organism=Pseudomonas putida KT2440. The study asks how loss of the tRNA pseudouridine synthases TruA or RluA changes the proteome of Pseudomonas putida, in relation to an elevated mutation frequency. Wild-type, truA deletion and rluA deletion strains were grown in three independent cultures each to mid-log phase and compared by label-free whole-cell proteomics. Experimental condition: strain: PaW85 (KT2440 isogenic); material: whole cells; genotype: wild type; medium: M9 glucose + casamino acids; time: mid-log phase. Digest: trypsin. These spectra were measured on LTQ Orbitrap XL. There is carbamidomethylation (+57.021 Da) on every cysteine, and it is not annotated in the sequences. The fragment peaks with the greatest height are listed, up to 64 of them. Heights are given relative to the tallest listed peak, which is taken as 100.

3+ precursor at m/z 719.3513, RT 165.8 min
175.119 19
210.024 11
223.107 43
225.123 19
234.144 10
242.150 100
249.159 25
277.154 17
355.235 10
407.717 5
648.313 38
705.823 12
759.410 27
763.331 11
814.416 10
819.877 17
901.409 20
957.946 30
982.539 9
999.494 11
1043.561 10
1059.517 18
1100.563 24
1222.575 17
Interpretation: LQLYLDGMYGNEPNKWSK
Probability correct: 0.99
PTMs: none; Formula: C98H146N24O29S; Monoisotopic mass: 2155.0408 Da; Cleavages seen: 9 of 17; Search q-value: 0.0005; Species: Pseudomonas putida; Precursor neutral mass: 2155.032 Da; Stretches of unproven order: L1-Q2, G7-M8, G10-E12, P13-W16, S17-K18
Labelled peaks: y2+ at 234.144; y6+ at 759.410; y9+ at 1059.517; y10+ at 1222.575; y12++ at 705.823; y13++ at 763.331; y14++ at 819.877; y15++ at 901.409; y16++ at 957.946; b2+ at 242.150; b3+ at 355.235; b2-NH3+ at 225.123; int LY-CO at 249.159; int LY at 277.154